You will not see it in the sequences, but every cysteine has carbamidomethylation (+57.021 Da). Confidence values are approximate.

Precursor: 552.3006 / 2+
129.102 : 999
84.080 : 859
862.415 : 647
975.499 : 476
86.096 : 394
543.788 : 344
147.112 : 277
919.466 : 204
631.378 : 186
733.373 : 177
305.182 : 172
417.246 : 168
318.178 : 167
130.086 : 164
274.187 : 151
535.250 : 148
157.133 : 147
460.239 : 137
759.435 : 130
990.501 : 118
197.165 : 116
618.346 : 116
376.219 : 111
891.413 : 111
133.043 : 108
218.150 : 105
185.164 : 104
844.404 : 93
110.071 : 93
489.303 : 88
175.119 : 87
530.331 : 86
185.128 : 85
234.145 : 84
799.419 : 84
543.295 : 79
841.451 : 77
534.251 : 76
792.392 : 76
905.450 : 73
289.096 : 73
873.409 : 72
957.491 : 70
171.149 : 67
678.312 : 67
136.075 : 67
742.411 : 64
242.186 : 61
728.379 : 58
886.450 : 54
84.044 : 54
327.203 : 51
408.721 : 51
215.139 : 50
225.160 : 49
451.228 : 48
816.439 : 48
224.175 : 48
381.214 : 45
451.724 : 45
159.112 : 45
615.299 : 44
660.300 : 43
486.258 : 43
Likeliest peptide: KLEDELASAK
Chance of being right: 99%
Modifications: none
Calculated mass: 1102.5870 Da
Mass error: -0.3 ppm
Intensity explained: 64%
Cleavages seen: 9 of 9
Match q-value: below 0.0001
Protein: MAR-binding filament-like protein 1-1 (KIW84_074473, A0A9D4ZZZ5)
Taxon: Pisum sativum
Precursor neutral mass: 1102.587 Da
Interpreted peaks:
129.102 → y1-H2O
84.080 → imm. K-NH3
862.415 → y8
975.499 → y9
86.096 → imm. L/I
543.788 → precursor-NH3++
147.112 → y1
733.373 → y7
305.182 → y3
130.086 → y1-NH3
157.133 → internal-LA-CO
618.346 → y6
376.219 → y4
218.150 → y2
844.404 → y8-H2O
489.303 → y5
185.128 → internal-LA
799.419 → b7
543.295 → precursor-H2O++
957.491 → b9
242.186 → b2
728.379 → b6
886.450 → b8
84.044 → imm. E-H2O
225.160 → b2-NH3
224.175 → b2-H2O
615.299 → b5
486.258 → b4

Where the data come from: Sample: Lathyrus oleraceus. Experimental condition: material: chloroplast membrane fraction; extract: sucrose gradient membrane fraction, in-gel tryptic digest. For digestion, trypsin was used. MS used: Orbitrap Eclipse.